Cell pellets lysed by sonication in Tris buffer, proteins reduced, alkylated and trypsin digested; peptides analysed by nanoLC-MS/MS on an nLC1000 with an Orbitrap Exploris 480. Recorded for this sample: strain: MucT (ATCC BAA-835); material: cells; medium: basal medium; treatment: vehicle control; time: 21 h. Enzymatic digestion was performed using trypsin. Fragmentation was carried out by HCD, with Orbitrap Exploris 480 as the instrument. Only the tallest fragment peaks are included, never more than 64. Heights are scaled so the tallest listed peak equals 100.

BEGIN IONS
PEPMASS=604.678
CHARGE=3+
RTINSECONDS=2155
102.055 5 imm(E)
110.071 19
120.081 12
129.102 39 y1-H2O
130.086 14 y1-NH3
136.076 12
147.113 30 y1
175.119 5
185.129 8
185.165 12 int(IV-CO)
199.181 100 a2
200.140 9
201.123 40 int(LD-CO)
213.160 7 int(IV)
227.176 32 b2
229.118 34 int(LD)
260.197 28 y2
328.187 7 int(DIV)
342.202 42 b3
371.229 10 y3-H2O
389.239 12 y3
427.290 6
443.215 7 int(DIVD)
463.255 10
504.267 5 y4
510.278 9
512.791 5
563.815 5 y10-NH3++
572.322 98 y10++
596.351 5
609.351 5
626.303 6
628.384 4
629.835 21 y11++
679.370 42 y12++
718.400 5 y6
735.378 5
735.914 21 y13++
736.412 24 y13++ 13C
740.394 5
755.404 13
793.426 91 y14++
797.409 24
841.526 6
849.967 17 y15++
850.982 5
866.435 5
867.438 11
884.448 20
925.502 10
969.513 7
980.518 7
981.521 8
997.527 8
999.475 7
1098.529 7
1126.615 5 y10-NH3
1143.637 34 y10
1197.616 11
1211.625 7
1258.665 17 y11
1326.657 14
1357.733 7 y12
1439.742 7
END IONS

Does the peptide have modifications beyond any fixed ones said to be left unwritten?
Nope.

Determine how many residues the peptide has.
16 residues long.

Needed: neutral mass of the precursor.
M = (m/z − 1.00728) × 3 = 1811.012 Da.

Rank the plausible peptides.
- LLDIVDPTARTIDELK, secure

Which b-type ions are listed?
b2 and b3.

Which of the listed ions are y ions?
y1, y2, y3, y4, y6, y10, y11, y12, y13, y14 and y15.

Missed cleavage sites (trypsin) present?
1: after R10.